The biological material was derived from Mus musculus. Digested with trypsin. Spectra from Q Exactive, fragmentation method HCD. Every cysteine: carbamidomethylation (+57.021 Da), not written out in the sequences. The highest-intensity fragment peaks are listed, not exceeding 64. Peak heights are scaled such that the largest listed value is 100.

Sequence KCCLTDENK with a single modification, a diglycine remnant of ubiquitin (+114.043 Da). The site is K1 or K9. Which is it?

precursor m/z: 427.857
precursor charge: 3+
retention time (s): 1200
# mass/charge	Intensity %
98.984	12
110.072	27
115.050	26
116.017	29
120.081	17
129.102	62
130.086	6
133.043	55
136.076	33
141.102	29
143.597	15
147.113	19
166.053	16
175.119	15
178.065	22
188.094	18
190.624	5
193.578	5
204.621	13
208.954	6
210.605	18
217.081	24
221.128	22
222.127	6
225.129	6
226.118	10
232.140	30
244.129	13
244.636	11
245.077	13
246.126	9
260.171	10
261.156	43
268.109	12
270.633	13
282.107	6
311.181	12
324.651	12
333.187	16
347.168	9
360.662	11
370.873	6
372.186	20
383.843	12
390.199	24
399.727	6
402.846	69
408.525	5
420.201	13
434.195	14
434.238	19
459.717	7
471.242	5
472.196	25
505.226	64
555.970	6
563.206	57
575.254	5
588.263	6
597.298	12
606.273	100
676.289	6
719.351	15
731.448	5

Compatible with y4 at 505.226, b3 at 563.206 and y5 at 606.273: K1. Not compatible: K9. With the modification at K1, the peptide reads K[+114.0429]CCLTDENK.

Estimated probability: 0.99
Peak annotations:
  129.102 y1-H2O
  130.086 y1-NH3
  133.043 imm(C(cam))
  147.113 y1
  193.578 b2-NH3 2+
  244.129 y2-NH3
  261.156 y2
  282.107 b3 2+
  372.186 y3-H2O
  390.199 y3
  505.226 y4
  563.206 b3
  588.263 y5-H2O
  606.273 y5
  676.289 b4
  719.351 y6